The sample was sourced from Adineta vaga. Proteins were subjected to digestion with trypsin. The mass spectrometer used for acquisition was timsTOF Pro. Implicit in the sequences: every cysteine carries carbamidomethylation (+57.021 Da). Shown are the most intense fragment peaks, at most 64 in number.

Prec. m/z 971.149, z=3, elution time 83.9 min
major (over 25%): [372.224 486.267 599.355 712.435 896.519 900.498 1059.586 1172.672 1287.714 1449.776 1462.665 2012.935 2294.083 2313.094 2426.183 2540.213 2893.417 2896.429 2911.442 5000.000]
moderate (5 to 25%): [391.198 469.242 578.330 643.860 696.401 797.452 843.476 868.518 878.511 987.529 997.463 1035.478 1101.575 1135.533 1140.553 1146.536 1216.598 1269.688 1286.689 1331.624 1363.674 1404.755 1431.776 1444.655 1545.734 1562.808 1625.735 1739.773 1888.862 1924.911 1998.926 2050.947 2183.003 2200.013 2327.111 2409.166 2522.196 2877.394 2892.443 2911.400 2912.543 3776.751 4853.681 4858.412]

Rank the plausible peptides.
{"TERPIVTVYLNYMDDNSGMLLNPQK": "secure"}

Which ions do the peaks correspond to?
372.22 -> y3; 391.20 -> int YLN; 469.24 -> y4-NH3; 486.27 -> y4; 578.33 -> b10-NH3^2; 599.36 -> y5; 643.86 -> b11^2; 696.40 -> b6; 712.44 -> y6; 797.45 -> b7; 843.48 -> y7; 878.51 -> b8-H2O; 896.52 -> b8; 900.50 -> y8; 987.53 -> y9; 997.46 -> b17-H2O^2; 1059.59 -> b9; 1101.58 -> y10; 1172.67 -> b10; 1216.60 -> y11; 1269.69 -> b11-NH3; 1331.62 -> y12; 1431.78 -> b12-H2O; 1444.66 -> y13-H2O; 1449.78 -> b12; 1462.67 -> y13; 1562.81 -> b13-H2O; 1625.74 -> y14; 1739.77 -> y15; 1924.91 -> b16; 2050.95 -> b18-H2O; 2200.01 -> b19; 2313.09 -> b20; 2409.17 -> b21-NH3; 2426.18 -> b21; 2522.20 -> b22-H2O; 2540.21 -> b22; 2911.44 -> prec

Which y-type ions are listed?
y3, y4, y5, y6, y7, y8, y9, y10, y11, y12, y13, y14 and y15.